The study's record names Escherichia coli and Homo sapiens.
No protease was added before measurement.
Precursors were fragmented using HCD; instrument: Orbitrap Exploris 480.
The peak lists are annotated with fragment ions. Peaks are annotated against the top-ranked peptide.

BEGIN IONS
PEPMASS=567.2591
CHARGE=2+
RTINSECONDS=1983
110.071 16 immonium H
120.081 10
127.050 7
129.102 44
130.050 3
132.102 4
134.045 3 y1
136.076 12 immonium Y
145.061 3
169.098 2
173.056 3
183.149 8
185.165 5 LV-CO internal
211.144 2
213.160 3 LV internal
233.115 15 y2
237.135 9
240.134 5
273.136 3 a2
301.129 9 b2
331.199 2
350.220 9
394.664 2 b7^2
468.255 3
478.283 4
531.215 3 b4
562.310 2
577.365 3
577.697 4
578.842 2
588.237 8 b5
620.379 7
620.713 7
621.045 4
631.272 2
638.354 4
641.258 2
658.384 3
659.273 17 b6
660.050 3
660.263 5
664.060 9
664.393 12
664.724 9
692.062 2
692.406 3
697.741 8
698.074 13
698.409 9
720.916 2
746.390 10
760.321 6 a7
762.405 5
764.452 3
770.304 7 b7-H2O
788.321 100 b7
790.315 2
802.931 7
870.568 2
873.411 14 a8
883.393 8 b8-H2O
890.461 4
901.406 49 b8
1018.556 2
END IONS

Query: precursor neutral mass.
1132.504 Da, obtained as 2 × (m/z − 1.00728).

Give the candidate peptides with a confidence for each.
HYTEGAELVD
Certainty: very strong

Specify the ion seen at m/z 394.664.
m/z: 394.664 | Ion: b7^2 | Description: the first 7 residues (HYTEGAE), charge 2+

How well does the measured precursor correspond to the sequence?
Theoretical m/z 567.2591; mass error 0.0 ppm.